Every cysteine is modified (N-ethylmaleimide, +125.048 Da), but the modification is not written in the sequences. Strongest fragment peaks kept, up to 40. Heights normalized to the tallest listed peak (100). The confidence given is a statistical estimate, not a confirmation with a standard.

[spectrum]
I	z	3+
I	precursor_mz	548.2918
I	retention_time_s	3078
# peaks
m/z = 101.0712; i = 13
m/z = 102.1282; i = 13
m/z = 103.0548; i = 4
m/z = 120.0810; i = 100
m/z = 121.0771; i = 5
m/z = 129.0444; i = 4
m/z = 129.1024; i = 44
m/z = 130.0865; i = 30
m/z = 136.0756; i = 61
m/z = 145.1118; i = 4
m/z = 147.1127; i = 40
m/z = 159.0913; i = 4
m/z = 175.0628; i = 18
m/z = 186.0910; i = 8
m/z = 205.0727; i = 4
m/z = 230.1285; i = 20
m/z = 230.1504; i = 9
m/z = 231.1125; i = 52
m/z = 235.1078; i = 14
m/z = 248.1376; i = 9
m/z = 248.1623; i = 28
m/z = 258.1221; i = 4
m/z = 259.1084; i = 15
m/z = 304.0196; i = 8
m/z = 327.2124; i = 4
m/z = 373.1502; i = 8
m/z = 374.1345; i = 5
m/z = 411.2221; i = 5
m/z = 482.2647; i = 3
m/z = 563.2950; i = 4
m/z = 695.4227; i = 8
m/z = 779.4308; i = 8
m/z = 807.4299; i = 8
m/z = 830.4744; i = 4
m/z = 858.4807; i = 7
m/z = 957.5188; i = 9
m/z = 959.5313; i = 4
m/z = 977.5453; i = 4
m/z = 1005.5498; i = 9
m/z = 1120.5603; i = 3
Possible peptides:
#1 QFDFGLRPSIAYTK (90%)
PTMs: none | Monoisotopic mass: 1641.8515 Da | Intensity explained: 66% | Bonds covered: 5 of 13 | Protein match: Outer membrane porin F (ompF, P02931) | Position in protein: 286-299 | Organism: Escherichia coli | Cleavage: one end was not made by the enzyme | Order not shown by the fragments: Q1-R7, P8-I10
Peak annotations: 147.11 [y1]; 248.16 [y2]; 411.22 [y3]; 482.26 [y4]; 779.43 [y7]; 129.10 [y1-H2O]; 130.09 [y1-NH3]; 230.15 [y2-H2O]; 258.12 [b2-H2O]; 259.11 [b2-NH3]; 373.15 [b3-H2O]; 374.13 [b3-NH3]; 101.07 [a1]; 248.14 [a2]; 235.11 [int AY]; 327.21 [int GLR]; 120.08 [imm(F)]; 136.08 [imm(Y)]

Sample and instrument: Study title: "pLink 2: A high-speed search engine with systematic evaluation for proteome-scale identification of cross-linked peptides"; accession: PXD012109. Taxon: Escherichia coli. Benchmarking study for the cross-linked peptide search engine pLink 2 using 15N metabolically labeled datasets. This run belongs to the E. coli disulfide (SS) dataset: periplasmic proteins from unlabeled and 15N-labeled E. coli cells mixed 1:1, used to evaluate identification precision of native disulfide cross-links. The sample: material: periplasmic proteins; medium: M9 medium; mixed: unlabeled and 15N-labeled cells; fraction: 7. Cleavage enzyme: trypsin. Fragmentation: HCD; instrument: Q Exactive.